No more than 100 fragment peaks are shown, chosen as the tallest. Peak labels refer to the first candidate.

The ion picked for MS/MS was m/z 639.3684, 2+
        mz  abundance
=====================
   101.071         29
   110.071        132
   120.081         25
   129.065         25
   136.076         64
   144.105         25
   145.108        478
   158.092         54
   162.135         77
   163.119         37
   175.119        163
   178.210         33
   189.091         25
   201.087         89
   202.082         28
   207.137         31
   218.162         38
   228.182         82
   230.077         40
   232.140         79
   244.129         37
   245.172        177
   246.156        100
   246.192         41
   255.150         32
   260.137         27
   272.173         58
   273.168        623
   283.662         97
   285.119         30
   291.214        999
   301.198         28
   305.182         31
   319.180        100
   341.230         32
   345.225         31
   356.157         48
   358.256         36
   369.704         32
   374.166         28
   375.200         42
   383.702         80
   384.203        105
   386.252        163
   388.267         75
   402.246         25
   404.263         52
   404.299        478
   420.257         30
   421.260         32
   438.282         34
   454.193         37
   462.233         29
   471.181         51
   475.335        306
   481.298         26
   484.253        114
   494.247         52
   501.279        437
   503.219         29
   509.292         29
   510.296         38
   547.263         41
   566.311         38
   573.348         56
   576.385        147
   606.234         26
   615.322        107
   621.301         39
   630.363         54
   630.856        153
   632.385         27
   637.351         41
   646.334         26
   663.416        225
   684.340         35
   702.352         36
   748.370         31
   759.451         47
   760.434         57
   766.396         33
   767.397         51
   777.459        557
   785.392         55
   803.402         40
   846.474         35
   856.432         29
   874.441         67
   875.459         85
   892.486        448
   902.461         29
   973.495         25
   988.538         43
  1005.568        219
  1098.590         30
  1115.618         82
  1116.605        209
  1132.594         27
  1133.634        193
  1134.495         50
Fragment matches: 291.214 is y(1); 273.168 is b(1); 777.459 is y(6); 145.108 is whole tag; 404.299 is y(2); 892.486 is y(7); 501.279 is b(3); 475.335 is y(3); 663.416 is y(5); 1005.568 is y(8); 245.172 is a(1); 386.252 is b(2); 630.856 is precursor-NH3^2+; 576.385 is y(4); 484.253 is b(3)-NH3; 615.322 is b(4); 875.459 is y(7)-NH3; 874.441 is b(7); 760.434 is y(6)-NH3; 785.392 is b(6)-H2O; 630.363 is precursor-H2O^2+; 759.451 is y(6)-H2O; 988.538 is y(8)-NH3; 230.077 is internal N(deam)N; 803.402 is b(6); 702.352 is b(5); 358.256 is a(2); 684.340 is b(5)-H2O; 856.432 is b(7)-H2O; 101.071 is Q immonium; 202.082 is internal NS; 374.166 is internal NSTA
Call: (itraq4)-QLN(deam)NSTALK(itraq4) - high, 99%
Modifications: an iTRAQ 4-plex tag on the N-terminus, deamidation on N3 and an iTRAQ 4-plex tag on K9
Formula: C49[13C]6H96N14[15N]2O18
Precursor error: -0.6 ppm
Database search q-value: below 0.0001
Protein match: Tektin-1 (Tekt1, Q9DAJ2)
Protein's organism: Mus musculus
Residues whose order the peaks leave open: none

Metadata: Organism of origin: Mus musculus. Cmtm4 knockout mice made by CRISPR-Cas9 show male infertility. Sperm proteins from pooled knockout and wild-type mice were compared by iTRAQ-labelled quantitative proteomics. Experimental condition: material: sperm; itraq mix: Cmtm4 knockout and wild type. Digestion enzyme: trypsin. The experiment used Q Exactive as its mass spectrometer.